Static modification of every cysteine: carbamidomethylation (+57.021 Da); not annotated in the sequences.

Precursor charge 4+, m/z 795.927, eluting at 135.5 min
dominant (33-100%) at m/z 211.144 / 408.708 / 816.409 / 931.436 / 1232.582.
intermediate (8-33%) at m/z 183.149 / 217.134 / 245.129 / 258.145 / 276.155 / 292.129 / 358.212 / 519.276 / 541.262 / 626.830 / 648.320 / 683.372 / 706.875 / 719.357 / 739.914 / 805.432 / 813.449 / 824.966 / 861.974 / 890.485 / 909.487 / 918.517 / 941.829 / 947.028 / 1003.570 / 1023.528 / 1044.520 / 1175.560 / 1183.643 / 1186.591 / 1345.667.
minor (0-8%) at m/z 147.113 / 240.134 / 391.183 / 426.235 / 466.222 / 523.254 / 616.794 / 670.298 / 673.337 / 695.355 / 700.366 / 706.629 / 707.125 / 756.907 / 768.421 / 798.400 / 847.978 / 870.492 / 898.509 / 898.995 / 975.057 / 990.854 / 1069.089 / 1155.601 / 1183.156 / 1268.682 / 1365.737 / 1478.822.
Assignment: MLGTKQFLNRDDIGIILINQYIAEM[Oxidation]VR
Posterior probability: 60%
Assignments: 626.830 (y10++); 683.372 (y11++); 739.914 (y12++); 824.966 (y14++); 1365.737 (y11); 1478.822 (y12)

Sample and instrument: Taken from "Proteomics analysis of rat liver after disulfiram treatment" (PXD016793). Sample organism: Rattus norvegicus. Digestion was done with trypsin. How were the spectra acquired? On Q Exactive, using HCD.